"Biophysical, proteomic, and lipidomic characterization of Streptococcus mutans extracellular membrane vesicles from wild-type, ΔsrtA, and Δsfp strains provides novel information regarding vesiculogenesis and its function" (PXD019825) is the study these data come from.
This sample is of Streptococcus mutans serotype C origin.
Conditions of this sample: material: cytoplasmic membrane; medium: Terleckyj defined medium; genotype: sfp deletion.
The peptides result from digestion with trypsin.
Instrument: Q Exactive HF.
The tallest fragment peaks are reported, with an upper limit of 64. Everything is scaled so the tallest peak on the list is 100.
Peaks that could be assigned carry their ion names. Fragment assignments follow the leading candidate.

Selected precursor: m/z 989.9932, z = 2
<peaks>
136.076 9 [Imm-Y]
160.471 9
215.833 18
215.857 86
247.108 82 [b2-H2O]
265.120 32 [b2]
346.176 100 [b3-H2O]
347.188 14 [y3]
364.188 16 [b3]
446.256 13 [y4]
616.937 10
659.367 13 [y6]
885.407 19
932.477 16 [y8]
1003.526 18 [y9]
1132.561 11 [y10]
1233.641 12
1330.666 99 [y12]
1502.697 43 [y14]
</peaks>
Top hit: YTVLGDPTEAC[+57.0215]LNVVAEK [very strong]
Elemental formula: C86H139N21O30S
Intensity explained: 75%
Bonds covered: 10 of 17
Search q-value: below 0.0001
From protein: Cation-transporting P-type ATPase (IGS65_000915, A0AAX1K2Q8)
Protein's organism: Streptococcus mutans
Residues whose order the peaks leave open: Y1-T2, G5-D6, P7-T8, C11-L12, N13-V14, A16-K18